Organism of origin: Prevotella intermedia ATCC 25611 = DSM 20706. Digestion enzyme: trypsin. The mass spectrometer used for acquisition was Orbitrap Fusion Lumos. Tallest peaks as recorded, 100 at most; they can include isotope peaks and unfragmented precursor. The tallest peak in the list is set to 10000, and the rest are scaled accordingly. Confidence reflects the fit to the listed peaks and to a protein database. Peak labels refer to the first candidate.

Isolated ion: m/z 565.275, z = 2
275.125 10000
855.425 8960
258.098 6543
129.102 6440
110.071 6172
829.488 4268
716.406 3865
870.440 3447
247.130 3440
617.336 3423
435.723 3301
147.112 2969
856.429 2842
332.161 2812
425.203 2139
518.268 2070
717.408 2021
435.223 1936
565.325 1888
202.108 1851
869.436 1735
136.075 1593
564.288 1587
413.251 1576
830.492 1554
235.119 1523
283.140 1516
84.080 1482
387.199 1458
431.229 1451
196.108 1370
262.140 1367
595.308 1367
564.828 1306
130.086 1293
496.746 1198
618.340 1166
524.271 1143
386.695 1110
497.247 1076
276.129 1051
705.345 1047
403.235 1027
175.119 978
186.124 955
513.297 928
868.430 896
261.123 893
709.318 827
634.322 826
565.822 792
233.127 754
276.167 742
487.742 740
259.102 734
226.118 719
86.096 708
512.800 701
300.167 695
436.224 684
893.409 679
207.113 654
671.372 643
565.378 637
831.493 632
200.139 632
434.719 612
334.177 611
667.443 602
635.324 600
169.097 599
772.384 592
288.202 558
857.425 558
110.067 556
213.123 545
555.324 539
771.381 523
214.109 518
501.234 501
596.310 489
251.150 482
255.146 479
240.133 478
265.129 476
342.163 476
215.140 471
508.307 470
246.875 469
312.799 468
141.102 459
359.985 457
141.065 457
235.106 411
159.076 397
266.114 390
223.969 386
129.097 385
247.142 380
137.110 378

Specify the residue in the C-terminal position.
K = lysine.

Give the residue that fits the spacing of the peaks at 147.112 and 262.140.
Observed difference: 115.028. Matching residue: aspartate (D). Residue mass: 115.027.

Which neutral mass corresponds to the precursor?
1128.535 Da, obtained as 2 × (m/z − 1.00728).

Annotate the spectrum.
b_2+ 275.125, y_7+ 855.425, y_1-H2O+ 129.102, immonium H 110.071, a_2+ 247.130, y_1+ 147.112, y_7+ 13C 856.429, internal-PYA 332.161, y_3+ 425.203, immonium Y 136.075, immonium K-NH3 84.080, internal-PYAV 431.229, y_2+ 262.140, y_5+ 595.308, y_1-NH3+ 130.086, y_8++ 496.746, y_4+ 524.271, y_8++ 13C 497.247, b_2+ 13C 276.129, b_6+ 705.345, internal-PYAVYD 709.318, y_8-H2O++ 487.742, internal-YAV 334.177, y_7+ 13C2 857.425, y_5+ 13C 596.310

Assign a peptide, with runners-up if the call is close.
HHPYAVYDK
Confidence: almost certain

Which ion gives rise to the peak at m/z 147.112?
The peak at m/z 147.112 comes from y_1+, that is, the last residue (K), charge 1+.

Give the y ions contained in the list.
y1, y2, y3, y4, y5, y7 and y8.